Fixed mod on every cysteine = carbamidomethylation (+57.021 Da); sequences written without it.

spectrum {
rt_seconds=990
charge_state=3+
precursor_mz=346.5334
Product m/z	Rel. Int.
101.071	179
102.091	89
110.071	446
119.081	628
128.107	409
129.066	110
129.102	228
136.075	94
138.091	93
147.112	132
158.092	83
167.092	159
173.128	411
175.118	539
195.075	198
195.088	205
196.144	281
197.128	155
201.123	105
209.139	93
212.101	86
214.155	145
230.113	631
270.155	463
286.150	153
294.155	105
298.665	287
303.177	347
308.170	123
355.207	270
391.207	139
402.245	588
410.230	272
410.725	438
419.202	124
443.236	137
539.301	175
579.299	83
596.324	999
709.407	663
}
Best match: VTQLGHVQR, high, 99%
Molecular formula: C44H76N16O13
Intensity explained: 69%
Bond coverage: 7 of 8
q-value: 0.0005
Protein: ATP-dependent 6-phosphofructokinase (DASC09_060710, A0AAV5QVX4)
Position in protein: 472-480
Measured neutral mass: 1036.578 Da
Residues the ladder does not order: V1-T2
Identified fragments:
* 596.324 = y5
* 709.407 = y6
* 230.113 = TQ internal
* 402.245 = y3
* 175.118 = y1
* 270.155 = y4(2+)
* 110.071 = immonium H
* 410.725 = y7-NH3(2+)
* 173.128 = a2
* 303.177 = y2
* 298.665 = y5(2+)
* 355.207 = y6(2+)
* 195.088 = GH internal
* 101.071 = immonium Q
* 539.301 = y4
* 167.092 = GH-CO internal
* 286.150 = y2-NH3
* 308.170 = LGH internal
* 201.123 = b2
* 294.155 = GHV internal
* 212.101 = TQ-H2O internal
* 579.299 = y5-NH3
* 158.092 = y1-NH3

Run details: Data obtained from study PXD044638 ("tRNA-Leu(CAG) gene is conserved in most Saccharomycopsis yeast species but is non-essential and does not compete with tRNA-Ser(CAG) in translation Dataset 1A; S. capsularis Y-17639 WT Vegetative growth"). This one is from Saccharomycopsis capsularis. Conditions of this sample: strain: NRRL Y-17639; genotype: wild type; material: cells; medium: YPD agar; time: vegetative growth, 3 days. Protein digestion was performed with trypsin. Peptides were fragmented with HCD and the spectra were recorded on Q Exactive.